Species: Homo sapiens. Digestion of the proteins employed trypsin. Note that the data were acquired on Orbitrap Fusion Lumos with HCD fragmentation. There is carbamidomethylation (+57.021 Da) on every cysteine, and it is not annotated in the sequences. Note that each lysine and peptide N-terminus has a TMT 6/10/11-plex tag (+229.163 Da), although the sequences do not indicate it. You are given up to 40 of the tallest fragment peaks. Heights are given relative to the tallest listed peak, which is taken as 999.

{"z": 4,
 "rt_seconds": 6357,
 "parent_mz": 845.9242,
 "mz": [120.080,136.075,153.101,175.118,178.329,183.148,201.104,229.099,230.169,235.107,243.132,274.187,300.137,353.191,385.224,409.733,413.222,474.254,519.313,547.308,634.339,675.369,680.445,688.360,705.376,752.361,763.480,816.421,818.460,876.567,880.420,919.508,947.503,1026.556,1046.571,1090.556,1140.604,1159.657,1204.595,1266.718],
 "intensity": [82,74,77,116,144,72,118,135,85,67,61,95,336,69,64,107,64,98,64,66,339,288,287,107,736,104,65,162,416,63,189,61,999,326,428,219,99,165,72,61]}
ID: AFADALEVIPMALSENSGMNPIQTM[+15.9949]TEVR, 0.90
Modified residues: oxidation on M25
Calculated mass: 3379.6665 Da
Error: +0.4 ppm
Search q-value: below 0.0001
Measured neutral mass: 3379.668 Da
Interpreted peaks: 947.503 [b7] | 705.376 [b5] | 1046.571 [b8] | 818.460 [b6] | 634.339 [b4] | 300.137 [internal PMA] | 1026.556 [y9-64] | 1090.556 [y9] | 880.420 [y7] | 1159.657 [b9] | 816.421 [y7-64] | 229.099 [internal PM] | 201.104 [internal PM-28] | 175.118 [y1] | 688.360 [y6-64] | 752.361 [y6] | 1140.604 [y10-64] | 274.187 [y2] | 230.169 [cleaved tag] | 120.080 [imm. F] | 1204.595 [y10] | 519.313 [b3] | 385.224 [y3-18] | 413.222 [internal IPMA] | 243.132 [internal LE] | 919.508 [a7]